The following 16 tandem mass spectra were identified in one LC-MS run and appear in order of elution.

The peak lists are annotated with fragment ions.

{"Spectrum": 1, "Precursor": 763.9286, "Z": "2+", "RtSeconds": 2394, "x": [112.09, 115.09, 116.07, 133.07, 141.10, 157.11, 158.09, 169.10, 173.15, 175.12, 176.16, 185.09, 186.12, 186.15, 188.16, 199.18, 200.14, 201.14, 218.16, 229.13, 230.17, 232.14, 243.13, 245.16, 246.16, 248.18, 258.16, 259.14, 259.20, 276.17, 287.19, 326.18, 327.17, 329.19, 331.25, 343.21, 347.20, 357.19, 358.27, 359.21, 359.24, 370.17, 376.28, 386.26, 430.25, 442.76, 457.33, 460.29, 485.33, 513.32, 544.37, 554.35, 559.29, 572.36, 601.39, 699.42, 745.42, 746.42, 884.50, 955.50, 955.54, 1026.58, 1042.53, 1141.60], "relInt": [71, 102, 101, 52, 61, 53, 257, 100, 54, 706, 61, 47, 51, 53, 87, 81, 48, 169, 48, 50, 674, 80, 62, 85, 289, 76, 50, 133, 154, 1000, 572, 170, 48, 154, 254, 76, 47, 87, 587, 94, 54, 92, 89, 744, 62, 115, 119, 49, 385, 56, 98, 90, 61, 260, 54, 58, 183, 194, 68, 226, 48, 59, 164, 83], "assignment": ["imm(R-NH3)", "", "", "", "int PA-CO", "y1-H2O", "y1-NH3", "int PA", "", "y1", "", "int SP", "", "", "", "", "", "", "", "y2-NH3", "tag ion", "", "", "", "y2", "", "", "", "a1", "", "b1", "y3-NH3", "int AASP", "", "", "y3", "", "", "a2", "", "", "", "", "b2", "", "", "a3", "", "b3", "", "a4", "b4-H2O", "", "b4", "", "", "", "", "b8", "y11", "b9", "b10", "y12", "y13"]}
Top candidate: (+229.16)-GVVSPTGGAAASPAR 99%
PTMs: a TMT 6/10/11-plex tag on the N-terminus

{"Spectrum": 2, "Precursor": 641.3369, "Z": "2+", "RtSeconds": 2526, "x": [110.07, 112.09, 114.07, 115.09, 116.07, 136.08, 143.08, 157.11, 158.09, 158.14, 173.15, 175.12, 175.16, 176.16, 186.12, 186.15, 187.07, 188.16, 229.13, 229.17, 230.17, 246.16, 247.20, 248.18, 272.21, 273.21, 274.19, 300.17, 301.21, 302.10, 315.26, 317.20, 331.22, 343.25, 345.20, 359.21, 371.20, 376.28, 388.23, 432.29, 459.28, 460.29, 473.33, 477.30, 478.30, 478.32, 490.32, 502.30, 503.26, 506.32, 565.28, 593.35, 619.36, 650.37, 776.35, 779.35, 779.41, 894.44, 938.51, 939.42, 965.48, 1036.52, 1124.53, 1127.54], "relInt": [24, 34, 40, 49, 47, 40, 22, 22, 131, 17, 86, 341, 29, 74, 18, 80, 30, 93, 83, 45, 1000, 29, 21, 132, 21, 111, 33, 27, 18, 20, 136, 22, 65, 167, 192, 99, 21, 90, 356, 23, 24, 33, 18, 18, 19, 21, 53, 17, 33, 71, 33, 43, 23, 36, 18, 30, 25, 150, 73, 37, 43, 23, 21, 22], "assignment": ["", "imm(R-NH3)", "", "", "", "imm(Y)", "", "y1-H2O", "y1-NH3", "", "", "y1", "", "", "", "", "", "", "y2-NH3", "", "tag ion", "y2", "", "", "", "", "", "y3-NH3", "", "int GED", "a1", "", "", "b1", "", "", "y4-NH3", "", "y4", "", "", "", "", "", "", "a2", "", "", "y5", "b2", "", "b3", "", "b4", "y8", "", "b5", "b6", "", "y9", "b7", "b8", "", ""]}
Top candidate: (+229.16)-LYSGEDAAAR 99%
PTMs: a TMT 6/10/11-plex tag on the N-terminus

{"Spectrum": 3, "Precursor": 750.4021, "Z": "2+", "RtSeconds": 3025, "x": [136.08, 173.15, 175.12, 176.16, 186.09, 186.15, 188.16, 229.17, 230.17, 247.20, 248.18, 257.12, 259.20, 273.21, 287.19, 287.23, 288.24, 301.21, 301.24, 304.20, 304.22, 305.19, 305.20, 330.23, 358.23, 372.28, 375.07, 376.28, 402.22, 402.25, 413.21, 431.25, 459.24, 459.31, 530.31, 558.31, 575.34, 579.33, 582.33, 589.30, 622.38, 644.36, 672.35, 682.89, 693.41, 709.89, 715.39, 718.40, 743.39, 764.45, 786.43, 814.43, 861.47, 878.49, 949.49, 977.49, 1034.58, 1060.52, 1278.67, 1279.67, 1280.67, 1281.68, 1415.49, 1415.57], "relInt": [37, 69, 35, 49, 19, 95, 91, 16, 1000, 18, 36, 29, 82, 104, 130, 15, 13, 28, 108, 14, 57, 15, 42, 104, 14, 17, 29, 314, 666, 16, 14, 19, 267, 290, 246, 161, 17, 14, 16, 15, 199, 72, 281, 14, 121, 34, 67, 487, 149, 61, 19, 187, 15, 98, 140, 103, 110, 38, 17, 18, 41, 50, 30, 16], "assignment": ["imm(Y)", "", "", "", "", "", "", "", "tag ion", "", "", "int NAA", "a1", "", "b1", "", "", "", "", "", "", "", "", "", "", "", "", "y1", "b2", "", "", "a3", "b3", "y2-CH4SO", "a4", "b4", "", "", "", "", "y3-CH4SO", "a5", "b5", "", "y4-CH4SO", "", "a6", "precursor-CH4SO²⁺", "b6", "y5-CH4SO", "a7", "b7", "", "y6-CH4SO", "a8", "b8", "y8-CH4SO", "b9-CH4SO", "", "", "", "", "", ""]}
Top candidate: (+229.16)-GDGVNAAYM(+15.99)K(+229.16) 99%
PTMs: a TMT 6/10/11-plex tag on the N-terminus, oxidation on M9 and a TMT 6/10/11-plex tag on K10
From protein: Adenosine kinase (EMIHUDRAFT_434127, R1F2Z0)
Organism: Emiliania huxleyi

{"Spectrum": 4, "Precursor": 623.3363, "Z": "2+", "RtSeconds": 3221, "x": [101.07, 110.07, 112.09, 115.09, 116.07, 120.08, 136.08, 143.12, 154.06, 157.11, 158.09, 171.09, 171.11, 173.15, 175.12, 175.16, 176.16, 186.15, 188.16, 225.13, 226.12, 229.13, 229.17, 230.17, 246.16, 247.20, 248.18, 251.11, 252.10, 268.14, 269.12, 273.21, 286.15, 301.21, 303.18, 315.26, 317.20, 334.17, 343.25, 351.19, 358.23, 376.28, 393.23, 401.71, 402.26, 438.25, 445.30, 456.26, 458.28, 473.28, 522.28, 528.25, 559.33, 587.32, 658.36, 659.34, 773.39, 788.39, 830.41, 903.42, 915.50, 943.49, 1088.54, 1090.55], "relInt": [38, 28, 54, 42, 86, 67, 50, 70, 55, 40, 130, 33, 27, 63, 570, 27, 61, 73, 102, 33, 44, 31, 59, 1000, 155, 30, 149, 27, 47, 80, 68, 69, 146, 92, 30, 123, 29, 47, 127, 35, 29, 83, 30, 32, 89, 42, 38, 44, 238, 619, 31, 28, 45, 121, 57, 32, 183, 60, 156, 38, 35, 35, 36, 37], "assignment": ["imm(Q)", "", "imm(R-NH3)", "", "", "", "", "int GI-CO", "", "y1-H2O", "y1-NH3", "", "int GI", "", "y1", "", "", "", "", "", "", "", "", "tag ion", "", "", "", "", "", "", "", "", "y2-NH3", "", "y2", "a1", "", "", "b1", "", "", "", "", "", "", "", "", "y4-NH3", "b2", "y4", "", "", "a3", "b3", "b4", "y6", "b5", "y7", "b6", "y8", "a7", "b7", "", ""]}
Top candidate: (+229.16)-IDEADGIQR 99%
PTMs: a TMT 6/10/11-plex tag on the N-terminus
From protein: Plastid lipid-associated protein/fibrillin conserved domain-containing protein (EHUX00137_LOCUS30587, A0A7S3T1E2)
Organism: Emiliania huxleyi

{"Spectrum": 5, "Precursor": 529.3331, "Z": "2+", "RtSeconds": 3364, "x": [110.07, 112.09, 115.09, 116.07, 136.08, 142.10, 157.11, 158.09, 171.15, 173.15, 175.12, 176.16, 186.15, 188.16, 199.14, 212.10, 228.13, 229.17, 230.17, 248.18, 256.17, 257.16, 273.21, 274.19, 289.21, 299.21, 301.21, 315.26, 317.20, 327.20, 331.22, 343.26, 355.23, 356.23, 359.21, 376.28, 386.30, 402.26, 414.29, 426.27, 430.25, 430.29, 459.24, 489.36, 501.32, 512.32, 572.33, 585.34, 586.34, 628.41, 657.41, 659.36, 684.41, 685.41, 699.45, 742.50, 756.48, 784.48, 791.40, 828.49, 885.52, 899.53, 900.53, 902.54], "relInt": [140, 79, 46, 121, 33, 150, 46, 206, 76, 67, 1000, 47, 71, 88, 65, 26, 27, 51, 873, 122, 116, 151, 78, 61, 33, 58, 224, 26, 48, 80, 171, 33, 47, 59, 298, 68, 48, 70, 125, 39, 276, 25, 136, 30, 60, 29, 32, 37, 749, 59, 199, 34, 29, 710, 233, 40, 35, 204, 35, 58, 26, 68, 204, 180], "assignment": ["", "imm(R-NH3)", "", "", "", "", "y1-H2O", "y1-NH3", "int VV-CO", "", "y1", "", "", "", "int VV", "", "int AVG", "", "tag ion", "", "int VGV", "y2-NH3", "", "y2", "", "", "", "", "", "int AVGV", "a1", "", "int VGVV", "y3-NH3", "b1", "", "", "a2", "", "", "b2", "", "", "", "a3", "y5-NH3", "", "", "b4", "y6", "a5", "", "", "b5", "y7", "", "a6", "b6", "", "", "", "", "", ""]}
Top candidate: (+229.16)-EAVGVVVR 99%
PTMs: a TMT 6/10/11-plex tag on the N-terminus

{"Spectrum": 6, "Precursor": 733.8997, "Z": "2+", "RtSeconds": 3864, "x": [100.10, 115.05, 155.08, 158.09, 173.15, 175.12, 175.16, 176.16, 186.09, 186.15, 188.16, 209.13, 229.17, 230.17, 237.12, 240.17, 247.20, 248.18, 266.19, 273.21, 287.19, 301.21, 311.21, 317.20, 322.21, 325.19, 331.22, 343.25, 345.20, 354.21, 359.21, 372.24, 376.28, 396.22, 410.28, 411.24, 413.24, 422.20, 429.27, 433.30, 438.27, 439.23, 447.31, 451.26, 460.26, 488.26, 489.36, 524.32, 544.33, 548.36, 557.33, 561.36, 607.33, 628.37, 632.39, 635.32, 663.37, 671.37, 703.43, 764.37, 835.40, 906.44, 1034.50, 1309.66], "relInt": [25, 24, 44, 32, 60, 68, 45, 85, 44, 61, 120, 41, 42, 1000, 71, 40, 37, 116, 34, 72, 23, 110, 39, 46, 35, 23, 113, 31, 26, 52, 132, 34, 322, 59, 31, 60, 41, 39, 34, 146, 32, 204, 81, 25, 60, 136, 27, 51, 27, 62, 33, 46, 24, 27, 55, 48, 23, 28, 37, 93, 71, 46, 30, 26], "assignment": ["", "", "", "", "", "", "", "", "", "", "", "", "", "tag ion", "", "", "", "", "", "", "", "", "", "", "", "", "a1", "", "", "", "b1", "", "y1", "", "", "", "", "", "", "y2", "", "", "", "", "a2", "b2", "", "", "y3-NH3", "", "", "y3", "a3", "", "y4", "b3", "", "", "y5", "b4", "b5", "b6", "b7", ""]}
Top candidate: (+229.16)-EEFEAAQGK(+229.16) 99%
PTMs: a TMT 6/10/11-plex tag on the N-terminus and a TMT 6/10/11-plex tag on K9
From protein: HMG box domain-containing protein (EHUX00137_LOCUS27132, A0A7S3WLN6)
Organism: Emiliania huxleyi

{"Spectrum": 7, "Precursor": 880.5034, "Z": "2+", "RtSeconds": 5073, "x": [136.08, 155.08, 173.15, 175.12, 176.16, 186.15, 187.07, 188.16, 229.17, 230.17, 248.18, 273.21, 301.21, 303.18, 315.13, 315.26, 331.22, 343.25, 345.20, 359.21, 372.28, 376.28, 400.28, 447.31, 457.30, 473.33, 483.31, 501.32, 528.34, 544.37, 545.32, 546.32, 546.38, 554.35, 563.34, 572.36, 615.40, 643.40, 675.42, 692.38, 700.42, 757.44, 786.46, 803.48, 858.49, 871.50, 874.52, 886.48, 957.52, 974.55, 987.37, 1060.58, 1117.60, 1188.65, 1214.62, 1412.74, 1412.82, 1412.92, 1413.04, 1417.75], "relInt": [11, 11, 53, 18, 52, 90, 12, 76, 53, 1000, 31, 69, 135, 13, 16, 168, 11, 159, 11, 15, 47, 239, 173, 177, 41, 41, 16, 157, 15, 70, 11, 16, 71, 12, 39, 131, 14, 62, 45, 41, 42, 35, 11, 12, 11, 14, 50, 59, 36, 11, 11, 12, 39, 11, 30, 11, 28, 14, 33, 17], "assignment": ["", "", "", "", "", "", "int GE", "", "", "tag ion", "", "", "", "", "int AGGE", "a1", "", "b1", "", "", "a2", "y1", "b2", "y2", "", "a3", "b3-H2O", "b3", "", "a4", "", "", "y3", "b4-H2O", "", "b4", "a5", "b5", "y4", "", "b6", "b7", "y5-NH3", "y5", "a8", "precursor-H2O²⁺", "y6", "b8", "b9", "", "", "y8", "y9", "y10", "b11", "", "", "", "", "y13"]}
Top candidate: (+229.16)-IGTAAGGEAQEVAK(+229.16) 99%
PTMs: a TMT 6/10/11-plex tag on the N-terminus and a TMT 6/10/11-plex tag on K14
From protein: Signal recognition particle SRP54 subunit M-domain domain-containing protein (EMIHUDRAFT_350646, R1BIB0)
Organism: Emiliania huxleyi

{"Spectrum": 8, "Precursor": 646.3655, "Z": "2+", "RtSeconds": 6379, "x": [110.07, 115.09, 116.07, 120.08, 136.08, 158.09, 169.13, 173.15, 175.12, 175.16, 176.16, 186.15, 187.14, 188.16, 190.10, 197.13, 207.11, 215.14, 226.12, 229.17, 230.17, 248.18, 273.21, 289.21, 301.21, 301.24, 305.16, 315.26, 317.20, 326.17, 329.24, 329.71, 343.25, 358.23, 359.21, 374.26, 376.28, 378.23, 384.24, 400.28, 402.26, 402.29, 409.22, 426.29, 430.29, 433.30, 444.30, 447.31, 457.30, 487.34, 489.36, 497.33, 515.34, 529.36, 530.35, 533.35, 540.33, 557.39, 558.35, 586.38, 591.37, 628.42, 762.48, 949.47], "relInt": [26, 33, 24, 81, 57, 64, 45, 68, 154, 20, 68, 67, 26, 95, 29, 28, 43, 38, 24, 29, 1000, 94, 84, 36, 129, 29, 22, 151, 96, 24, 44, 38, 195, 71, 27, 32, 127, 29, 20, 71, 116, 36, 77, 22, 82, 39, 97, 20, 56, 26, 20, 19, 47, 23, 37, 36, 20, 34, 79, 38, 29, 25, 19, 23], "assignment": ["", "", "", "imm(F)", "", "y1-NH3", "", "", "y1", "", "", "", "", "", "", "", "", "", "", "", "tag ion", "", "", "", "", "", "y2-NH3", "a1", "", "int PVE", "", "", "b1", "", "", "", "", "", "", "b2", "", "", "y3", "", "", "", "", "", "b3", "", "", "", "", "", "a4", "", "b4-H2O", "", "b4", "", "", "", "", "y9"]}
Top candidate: (+229.16)-LGGTPVESFR 99%
PTMs: a TMT 6/10/11-plex tag on the N-terminus

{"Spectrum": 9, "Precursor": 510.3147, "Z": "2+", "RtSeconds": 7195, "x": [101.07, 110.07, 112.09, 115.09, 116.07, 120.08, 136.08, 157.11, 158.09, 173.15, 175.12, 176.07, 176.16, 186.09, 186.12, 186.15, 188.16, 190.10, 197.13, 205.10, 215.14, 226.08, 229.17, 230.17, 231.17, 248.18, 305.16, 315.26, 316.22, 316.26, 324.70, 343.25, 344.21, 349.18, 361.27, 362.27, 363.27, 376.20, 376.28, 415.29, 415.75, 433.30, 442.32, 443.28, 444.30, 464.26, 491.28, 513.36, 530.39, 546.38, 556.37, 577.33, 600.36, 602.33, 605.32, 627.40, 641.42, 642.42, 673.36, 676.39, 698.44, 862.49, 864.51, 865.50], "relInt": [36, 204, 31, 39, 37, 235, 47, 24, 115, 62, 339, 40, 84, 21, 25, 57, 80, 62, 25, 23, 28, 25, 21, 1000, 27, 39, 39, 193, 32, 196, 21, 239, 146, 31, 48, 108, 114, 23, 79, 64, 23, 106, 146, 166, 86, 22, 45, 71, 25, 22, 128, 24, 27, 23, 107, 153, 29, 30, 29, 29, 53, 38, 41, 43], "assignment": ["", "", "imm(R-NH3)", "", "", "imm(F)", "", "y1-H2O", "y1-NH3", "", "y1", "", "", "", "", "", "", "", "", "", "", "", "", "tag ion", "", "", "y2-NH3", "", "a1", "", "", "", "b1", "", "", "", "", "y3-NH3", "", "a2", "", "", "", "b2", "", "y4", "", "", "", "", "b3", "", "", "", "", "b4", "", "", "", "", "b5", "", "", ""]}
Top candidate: (+229.16)-NVLAAFR 99%
PTMs: a TMT 6/10/11-plex tag on the N-terminus

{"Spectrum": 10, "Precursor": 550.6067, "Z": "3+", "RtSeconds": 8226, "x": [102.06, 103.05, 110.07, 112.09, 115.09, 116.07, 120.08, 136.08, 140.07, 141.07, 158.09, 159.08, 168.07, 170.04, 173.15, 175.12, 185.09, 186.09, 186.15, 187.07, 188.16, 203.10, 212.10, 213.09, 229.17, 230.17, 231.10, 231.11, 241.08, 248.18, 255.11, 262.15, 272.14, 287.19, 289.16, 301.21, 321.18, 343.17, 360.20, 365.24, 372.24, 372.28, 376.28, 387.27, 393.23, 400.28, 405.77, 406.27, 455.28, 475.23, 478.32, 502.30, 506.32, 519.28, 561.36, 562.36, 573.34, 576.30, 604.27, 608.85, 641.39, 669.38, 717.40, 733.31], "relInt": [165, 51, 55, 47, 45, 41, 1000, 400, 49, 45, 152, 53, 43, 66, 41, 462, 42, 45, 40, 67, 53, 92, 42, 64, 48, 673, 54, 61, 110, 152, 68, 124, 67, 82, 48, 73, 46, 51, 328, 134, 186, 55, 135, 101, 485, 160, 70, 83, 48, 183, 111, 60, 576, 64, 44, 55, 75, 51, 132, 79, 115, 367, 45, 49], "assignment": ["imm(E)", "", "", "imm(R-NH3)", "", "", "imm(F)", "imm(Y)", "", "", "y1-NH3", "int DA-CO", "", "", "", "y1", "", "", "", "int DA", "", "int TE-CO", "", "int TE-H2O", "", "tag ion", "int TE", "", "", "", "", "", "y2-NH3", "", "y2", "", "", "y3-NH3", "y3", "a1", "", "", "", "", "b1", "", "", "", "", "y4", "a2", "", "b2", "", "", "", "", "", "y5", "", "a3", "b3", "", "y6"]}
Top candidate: (+229.16)-YLYFTEEDANR 99%
PTMs: a TMT 6/10/11-plex tag on the N-terminus

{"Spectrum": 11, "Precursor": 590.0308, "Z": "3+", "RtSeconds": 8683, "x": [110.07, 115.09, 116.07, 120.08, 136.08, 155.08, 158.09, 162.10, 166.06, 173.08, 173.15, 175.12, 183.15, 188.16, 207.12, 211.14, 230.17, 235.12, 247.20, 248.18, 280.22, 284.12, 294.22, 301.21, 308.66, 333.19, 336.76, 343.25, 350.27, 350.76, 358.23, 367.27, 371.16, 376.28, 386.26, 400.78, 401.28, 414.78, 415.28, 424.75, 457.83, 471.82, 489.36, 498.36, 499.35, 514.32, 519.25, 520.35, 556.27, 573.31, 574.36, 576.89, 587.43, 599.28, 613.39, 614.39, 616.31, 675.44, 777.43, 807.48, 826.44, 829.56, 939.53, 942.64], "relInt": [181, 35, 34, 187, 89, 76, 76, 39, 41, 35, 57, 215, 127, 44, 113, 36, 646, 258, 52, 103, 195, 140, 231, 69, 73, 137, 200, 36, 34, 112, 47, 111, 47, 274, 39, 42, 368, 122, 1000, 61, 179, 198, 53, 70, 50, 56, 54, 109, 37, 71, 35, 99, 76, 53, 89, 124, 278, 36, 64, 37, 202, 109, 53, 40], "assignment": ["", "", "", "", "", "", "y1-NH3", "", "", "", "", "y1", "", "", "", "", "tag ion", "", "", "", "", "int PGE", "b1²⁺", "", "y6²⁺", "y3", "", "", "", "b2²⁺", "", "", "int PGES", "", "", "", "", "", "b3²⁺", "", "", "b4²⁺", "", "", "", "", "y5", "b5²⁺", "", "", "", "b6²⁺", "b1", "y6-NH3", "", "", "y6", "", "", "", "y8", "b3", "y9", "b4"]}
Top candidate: (+229.16)-K(+229.16)IEIPLPGESAR 99%
PTMs: a TMT 6/10/11-plex tag on the N-terminus and a TMT 6/10/11-plex tag on K1

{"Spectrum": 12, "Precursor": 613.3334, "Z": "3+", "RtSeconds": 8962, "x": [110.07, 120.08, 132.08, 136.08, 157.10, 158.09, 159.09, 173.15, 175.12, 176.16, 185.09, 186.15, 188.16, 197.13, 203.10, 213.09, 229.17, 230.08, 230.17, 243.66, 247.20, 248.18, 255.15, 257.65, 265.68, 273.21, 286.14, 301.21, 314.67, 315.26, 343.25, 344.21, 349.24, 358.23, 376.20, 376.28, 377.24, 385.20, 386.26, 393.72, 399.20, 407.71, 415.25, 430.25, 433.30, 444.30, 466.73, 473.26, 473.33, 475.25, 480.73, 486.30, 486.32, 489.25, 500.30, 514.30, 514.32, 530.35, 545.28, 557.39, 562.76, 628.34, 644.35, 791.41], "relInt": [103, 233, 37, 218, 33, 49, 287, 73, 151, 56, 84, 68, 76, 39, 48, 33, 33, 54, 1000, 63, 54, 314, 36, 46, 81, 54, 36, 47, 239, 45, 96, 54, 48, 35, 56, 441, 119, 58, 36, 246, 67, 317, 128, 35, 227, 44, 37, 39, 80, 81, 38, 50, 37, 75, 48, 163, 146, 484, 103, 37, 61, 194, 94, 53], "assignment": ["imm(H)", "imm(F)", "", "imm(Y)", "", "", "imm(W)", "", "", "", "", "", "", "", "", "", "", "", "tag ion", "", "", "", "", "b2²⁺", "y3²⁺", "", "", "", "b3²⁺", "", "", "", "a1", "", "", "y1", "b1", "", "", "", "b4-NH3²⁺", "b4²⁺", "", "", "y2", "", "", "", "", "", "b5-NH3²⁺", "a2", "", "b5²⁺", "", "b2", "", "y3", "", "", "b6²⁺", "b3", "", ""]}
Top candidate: (+229.16)-FHNWYM(+15.99)ALPGK(+229.16) 99%
PTMs: a TMT 6/10/11-plex tag on the N-terminus, oxidation on M6 and a TMT 6/10/11-plex tag on K11
From protein: Malonyl-CoA:ACP transacylase (MAT) domain-containing protein (EHUX00137_LOCUS24802, A0A6V2SLW3)
Organism: Emiliania huxleyi

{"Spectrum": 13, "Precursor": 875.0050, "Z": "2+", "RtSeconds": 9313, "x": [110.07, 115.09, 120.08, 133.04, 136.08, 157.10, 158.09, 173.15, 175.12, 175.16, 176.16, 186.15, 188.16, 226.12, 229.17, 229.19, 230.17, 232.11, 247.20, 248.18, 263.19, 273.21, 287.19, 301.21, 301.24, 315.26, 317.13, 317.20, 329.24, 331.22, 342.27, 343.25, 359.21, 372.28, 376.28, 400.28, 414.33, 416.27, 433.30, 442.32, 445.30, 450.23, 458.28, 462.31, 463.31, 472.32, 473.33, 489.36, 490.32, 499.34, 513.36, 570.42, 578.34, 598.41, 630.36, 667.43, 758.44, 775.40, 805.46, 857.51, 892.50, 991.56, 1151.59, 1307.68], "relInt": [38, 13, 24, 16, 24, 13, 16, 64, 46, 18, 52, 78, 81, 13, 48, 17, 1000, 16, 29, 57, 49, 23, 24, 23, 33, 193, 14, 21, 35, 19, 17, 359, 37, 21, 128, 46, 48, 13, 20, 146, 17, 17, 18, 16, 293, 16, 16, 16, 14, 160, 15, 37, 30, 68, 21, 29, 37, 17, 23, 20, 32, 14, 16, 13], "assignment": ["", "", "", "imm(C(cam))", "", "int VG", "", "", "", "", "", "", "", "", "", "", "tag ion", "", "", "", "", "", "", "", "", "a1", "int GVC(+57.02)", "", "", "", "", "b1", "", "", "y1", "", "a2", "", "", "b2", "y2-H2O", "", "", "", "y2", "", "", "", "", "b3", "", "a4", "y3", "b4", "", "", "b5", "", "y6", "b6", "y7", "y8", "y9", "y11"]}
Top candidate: (+229.16)-LVGVC(+57.02)VSGGLDSK(+229.16) 99%
PTMs: a TMT 6/10/11-plex tag on the N-terminus, carbamidomethylation on C5 and a TMT 6/10/11-plex tag on K13
From protein: argininosuccinate synthase (ASS1, R1F6E1)
Organism: Emiliania huxleyi

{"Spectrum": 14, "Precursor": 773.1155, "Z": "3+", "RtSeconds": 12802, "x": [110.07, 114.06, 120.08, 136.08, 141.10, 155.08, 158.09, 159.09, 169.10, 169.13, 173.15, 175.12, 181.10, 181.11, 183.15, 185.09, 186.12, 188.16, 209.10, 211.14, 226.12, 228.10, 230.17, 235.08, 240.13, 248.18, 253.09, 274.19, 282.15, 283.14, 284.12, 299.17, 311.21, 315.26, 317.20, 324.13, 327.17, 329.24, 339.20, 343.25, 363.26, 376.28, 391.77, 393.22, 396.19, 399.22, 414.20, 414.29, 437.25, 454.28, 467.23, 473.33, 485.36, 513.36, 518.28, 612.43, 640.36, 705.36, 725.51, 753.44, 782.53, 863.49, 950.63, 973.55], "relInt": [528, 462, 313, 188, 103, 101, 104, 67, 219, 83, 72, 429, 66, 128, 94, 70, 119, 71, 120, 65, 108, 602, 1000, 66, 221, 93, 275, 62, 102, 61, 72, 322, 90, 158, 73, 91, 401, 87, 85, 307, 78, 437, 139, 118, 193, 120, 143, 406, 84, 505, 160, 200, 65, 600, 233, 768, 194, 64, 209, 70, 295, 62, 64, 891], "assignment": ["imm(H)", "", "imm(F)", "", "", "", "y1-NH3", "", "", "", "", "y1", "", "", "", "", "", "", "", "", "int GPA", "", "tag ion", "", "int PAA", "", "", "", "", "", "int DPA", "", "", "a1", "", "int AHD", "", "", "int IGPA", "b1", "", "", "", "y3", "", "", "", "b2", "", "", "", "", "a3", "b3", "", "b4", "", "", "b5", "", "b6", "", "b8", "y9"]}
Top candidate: (+229.16)-LAVVIGPAAAHDPAAVLEFAR 99%
PTMs: a TMT 6/10/11-plex tag on the N-terminus

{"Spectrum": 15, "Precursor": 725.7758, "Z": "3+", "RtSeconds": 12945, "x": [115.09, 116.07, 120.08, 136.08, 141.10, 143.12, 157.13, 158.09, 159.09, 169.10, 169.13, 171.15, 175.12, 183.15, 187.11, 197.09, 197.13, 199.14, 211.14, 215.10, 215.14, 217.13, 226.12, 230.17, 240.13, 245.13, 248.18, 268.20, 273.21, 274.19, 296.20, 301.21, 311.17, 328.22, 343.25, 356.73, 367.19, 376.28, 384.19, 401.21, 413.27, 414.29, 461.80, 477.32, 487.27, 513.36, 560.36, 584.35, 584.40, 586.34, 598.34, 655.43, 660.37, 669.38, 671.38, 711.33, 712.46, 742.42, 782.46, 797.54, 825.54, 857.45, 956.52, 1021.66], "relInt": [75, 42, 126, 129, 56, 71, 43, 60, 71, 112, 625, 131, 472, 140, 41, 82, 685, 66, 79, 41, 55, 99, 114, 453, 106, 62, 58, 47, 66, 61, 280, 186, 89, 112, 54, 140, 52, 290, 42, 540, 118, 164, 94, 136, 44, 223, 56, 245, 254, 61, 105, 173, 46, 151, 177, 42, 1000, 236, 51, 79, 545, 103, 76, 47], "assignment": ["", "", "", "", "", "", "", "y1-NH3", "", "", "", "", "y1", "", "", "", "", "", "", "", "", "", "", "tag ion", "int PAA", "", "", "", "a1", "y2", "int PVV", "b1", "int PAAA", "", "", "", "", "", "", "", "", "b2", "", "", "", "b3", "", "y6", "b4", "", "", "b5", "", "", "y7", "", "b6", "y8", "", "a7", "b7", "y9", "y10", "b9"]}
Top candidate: (+229.16)-ALVAAGLPVVVVDASPAAAVR 99%
PTMs: a TMT 6/10/11-plex tag on the N-terminus

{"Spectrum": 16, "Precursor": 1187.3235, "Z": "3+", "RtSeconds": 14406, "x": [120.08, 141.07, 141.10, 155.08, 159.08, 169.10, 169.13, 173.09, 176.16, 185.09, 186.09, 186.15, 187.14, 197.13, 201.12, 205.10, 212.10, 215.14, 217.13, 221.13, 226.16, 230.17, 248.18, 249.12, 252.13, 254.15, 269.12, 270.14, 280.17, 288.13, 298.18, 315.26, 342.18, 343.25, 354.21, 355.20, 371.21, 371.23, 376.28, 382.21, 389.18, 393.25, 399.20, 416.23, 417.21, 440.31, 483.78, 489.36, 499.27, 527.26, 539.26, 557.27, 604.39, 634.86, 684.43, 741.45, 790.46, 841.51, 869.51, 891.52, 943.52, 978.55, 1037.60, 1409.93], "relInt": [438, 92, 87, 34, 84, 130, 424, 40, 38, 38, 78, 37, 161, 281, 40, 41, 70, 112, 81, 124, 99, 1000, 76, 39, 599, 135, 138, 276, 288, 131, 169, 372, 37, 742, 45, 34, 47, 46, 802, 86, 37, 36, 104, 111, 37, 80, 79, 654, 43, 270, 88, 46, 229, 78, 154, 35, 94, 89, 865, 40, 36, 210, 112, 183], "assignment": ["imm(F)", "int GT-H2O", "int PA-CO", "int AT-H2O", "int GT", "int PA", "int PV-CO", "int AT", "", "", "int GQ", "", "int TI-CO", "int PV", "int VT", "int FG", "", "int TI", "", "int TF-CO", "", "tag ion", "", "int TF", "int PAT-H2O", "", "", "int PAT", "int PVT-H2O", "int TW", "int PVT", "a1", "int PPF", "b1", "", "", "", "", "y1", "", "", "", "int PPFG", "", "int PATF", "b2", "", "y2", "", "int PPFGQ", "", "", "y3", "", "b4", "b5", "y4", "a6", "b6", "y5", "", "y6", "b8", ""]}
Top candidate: (+229.16)-LPPFGQPATFGTIGAGTITDPVTLSTWDLK(+229.16) 90%
PTMs: a TMT 6/10/11-plex tag on the N-terminus and a TMT 6/10/11-plex tag on K30
From protein: Rieske domain-containing protein (EMIHUDRAFT_432789, R1BIT6)
Organism: Emiliania huxleyi

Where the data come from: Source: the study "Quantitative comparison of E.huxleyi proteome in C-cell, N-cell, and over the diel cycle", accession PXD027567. Source species: Emiliania huxleyi. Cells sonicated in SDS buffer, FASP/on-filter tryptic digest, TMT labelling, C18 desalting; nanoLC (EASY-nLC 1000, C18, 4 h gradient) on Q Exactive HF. Proteins were subjected to digestion with trypsin. Instrument: Q Exactive HF, HCD.